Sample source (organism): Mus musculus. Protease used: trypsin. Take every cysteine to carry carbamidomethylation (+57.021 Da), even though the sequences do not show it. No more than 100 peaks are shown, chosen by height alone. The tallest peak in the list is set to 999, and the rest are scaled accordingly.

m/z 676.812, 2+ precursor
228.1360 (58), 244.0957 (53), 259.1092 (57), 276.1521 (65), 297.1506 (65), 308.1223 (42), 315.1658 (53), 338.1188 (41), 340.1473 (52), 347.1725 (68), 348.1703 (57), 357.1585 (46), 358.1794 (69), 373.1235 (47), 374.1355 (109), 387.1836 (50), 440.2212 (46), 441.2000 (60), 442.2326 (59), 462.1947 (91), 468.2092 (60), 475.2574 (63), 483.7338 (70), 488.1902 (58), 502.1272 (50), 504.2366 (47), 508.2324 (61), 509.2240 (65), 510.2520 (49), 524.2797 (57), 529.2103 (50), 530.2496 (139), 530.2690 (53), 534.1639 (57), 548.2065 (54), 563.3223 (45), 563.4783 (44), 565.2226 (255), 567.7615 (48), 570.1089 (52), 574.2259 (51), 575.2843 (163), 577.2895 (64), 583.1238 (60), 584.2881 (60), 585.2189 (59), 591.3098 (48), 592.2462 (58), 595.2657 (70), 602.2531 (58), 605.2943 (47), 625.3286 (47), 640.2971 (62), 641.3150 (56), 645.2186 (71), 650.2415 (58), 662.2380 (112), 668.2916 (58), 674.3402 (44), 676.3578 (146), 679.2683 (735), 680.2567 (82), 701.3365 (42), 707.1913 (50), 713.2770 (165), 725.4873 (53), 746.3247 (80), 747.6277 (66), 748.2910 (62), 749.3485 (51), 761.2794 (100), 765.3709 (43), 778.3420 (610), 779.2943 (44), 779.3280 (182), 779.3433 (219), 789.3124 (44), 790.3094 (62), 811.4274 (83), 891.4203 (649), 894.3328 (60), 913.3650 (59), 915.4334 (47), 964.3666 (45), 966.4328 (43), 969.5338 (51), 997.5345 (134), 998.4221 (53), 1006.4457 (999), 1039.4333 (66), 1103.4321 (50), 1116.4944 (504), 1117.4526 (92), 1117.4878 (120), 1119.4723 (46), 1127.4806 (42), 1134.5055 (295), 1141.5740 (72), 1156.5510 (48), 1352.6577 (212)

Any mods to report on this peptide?
No, none.

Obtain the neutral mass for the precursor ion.
Applying (m/z − 1.00728) × 2 yields 1351.609 Da.

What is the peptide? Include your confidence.
AFQDLVNCEEK
How sure: 99%

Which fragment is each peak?
ion	m/z
y2	276.1521
b3	347.1725
y3-H2O	387.1836
b4	462.1947
y4-NH3	548.2065
y4	565.2226
y9 2+	567.7615
b5	575.2843
y5-NH3	662.2380
p-NH3 2+	668.2916
b6	674.3402
y5	679.2683
y6	778.3420
y6 isotope	779.3433
y7	891.4203
y8	1006.4457
y9-H2O	1116.4944
y9	1134.5055